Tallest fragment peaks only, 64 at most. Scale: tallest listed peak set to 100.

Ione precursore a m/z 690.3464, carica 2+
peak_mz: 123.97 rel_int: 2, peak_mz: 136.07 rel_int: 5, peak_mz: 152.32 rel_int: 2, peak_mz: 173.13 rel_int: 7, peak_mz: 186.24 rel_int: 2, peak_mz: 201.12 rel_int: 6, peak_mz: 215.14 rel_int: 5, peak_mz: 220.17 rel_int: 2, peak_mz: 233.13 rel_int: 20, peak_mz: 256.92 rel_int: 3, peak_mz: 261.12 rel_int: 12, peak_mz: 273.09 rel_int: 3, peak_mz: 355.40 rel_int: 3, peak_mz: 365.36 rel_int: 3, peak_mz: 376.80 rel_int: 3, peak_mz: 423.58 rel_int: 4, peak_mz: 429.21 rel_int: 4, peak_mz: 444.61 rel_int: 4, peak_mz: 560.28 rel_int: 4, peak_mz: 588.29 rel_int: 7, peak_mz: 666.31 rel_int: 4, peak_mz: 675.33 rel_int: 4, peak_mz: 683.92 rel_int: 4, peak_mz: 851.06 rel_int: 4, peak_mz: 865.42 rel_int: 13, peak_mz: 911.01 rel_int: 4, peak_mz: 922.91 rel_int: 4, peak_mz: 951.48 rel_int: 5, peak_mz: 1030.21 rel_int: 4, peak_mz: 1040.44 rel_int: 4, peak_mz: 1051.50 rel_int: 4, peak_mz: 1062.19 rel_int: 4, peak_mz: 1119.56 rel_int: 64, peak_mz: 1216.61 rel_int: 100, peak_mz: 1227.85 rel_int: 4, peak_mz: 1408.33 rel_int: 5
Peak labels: y6 at 588.29, y7 at 675.33, y9 at 951.48, y11 at 1119.56, y11^2+ at 560.28, y12 at 1216.61, b2 at 261.12, b4 at 429.21, a2 at 233.13, internal-LS-CO at 173.13, internal-LS at 201.12, imm. Y at 136.07
Peptide: YPPAYLSPEASGK
P(correct): 0.90
Not ruled out: -
PTMs: none | Elemental formula: C64H94N14O20 | Calculated monoisotopic mass: 1378.6769 Da | Backbone bonds with an ion: 5 of 12 | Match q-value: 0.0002 | Measured neutral mass: 1378.678 Da

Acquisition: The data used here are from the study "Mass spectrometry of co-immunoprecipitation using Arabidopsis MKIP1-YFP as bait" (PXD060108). Sample organism: Arabidopsis thaliana. Sample details: strain: Col-0; extract: anti-YFP co-immunoprecipitate. Enzyme used for proteolysis: trypsin. Instrument | Q Exactive. Processing: isotope clusters collapsed and converted to charge 1; other peaks left as measured.